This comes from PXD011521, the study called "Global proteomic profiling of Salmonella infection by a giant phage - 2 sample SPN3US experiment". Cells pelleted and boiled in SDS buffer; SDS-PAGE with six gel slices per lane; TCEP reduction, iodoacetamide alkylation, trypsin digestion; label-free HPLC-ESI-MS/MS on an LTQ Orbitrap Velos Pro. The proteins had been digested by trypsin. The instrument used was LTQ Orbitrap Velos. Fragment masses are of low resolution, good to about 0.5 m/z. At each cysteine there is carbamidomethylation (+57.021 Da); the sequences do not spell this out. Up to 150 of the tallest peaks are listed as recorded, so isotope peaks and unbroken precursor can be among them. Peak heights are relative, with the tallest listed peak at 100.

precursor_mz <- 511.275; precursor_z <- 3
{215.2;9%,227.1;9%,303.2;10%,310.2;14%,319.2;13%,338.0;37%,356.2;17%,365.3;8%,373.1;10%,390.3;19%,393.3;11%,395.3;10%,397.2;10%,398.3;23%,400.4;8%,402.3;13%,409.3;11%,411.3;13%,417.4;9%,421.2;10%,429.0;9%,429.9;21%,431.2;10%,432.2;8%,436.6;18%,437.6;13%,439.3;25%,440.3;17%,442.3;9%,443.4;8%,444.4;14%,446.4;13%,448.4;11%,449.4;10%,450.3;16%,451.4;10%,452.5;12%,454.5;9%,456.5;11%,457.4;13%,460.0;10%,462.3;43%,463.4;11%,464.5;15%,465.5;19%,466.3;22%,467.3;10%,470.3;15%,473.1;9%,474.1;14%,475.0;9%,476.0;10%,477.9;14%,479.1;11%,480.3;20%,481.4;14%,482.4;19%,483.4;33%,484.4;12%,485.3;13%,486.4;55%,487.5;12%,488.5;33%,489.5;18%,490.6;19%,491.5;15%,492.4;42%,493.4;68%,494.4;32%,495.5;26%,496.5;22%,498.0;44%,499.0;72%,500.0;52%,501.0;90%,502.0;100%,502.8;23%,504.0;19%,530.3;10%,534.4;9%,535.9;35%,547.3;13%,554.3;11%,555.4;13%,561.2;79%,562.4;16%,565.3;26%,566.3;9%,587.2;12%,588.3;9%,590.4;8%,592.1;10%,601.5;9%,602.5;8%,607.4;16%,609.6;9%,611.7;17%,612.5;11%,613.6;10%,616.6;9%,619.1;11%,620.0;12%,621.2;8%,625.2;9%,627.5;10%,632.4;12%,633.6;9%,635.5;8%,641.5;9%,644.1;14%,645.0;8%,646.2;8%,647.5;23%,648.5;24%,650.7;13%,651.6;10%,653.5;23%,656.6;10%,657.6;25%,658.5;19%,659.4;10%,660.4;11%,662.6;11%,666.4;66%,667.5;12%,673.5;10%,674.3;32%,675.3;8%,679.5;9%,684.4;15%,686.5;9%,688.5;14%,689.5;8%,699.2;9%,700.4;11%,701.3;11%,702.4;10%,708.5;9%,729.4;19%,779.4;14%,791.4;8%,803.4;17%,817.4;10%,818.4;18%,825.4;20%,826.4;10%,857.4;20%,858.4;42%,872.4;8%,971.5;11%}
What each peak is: 319.2 y3 +TAK, 462.3 y4 +E(+14.02), 561.2 y5 +V, 674.3 y6 +I, 338.0 y6²⁺, 803.4 y7 +E, 488.5 y9²⁺ +TA, 653.5 y12²⁺ +DQS, 227.1 b2 +LI, 470.3 b4 +DQ, 729.4 b7 +STA, 365.3 b7²⁺, 858.4 b8 +E, 971.5 b9 +I, 486.4 b9²⁺, 535.9 b10²⁺ +V, 463.4 y4 M+1, 562.4 y5 M+1, 675.3 y6 M+1
What it could be: {"LIDQSTAEIVE(+14.02)TAK": 0.90}
Chemical formula: C66H114N16O25
Theoretical neutral mass: 1530.8141 Da
Matched intensity: 19%
Order not fixed by the main ion series: D3-Q4, T6-A7, T12-K14